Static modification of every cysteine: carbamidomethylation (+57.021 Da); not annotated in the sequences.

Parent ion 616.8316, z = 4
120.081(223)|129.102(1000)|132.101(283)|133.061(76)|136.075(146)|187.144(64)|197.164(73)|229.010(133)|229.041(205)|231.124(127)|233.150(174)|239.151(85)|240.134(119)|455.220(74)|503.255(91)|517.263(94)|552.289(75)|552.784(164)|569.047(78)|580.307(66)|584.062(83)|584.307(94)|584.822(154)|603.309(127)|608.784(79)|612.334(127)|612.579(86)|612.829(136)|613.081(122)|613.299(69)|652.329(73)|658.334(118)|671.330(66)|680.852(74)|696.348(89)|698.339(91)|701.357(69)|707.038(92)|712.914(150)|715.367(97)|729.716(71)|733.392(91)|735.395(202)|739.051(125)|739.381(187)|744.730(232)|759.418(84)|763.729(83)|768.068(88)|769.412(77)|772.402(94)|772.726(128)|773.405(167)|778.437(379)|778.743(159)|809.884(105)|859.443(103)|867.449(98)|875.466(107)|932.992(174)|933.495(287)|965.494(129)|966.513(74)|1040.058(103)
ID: KQETLDGHMVVRSHARVSSLTL, probable, 90%
Modified residues: none | Molecular formula: C104H178N34O33S | Explained intensity: 36% | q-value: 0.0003 | Protein match: Neural cell adhesion molecule 1 (NCAM1, P13591) | Observed mass: 2463.297 Da | Order taken from the database: K1-E3, T4-L5, G7-H8, V10-S19
Ions assigned: {"132.101": "y1", "233.150": "y2", "712.914": "y13^2", "778.437": "y14^2", "875.466": "y16^2", "932.992": "y17^2", "1040.058": "y19^2", "715.367": "b6", "455.220": "b8^2", "707.038": "b19^3", "744.730": "b20^3", "239.151": "b2-18", "240.134": "b2-17", "120.081": "b2-18^2", "698.339": "b6-17", "612.334": "precursor-18^4", "612.579": "precursor-17^4", "612.829": "precursor-17^4 iso1", "613.081": "precursor-17^4 iso2", "933.495": "y17^2 iso1"}

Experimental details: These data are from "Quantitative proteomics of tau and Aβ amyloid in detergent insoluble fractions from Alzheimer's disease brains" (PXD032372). The sample was obtained from Homo sapiens. Sample conditions: material: frontal cortex; clinical group: Alzheimer's disease. Digested with Lys-N. The instrument was Orbitrap Eclipse, and the fragmentation method was HCD.